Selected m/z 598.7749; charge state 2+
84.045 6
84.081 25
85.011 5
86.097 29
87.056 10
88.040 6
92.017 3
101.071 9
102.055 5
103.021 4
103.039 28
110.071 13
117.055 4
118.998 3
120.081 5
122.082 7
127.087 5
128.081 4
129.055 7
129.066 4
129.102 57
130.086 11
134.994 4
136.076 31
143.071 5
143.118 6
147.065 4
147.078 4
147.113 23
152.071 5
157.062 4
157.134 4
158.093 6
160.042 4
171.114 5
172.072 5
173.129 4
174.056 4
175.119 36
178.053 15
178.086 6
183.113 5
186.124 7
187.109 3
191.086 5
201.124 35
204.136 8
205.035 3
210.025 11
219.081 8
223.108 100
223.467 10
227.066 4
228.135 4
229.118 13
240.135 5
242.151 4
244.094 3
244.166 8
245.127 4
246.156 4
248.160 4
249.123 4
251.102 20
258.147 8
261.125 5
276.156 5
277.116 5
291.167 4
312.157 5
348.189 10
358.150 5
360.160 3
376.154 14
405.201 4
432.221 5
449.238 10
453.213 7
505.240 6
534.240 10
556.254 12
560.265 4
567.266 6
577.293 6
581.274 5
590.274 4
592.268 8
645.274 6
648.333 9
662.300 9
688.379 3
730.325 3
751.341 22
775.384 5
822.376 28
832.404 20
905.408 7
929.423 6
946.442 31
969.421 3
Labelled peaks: y1 at 147.113, y2 at 276.156, y3 at 405.201, y4 at 534.240, y5 at 662.300, y6 at 775.384, y7 at 832.404, y8 at 946.442, b2 at 251.102, y1-H2O at 129.102, y1-NH3 at 130.086, y2-H2O at 258.147, y5-NH3 at 645.274, y8-NH3 at 929.423, a2 at 223.108, Imm-E-H2O at 84.045, Imm-K-NH3 at 84.081, Imm-L/I at 86.097, Imm-N at 87.056, Imm-Q at 101.071, Imm-E at 102.055, Imm-Y at 136.076
Peptide call: SYNGLQEEEK 99%
Mods: none | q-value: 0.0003 | Source protein: Transcriptional regulatory protein SIN3 (SIN3, P22579) | Position in protein: 160-169 | Observed mass: 1195.535 Da | Residues whose order the peaks leave open: S1-Y2

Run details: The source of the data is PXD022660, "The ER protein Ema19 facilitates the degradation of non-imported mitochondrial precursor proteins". The study's record names Chlamydomonas reinhardtii and Saccharomyces cerevisiae. Recorded for this sample: material: cell lysate; medium: full medium with 2% glucose; extract: GFP-Trap co-immunoprecipitation, on-bead tryptic digest. Digest: trypsin. What were the spectra measured on? Q Exactive HF. Peaks come from MaxQuant's processed lists, in which most multiply charged fragments are given as 1+.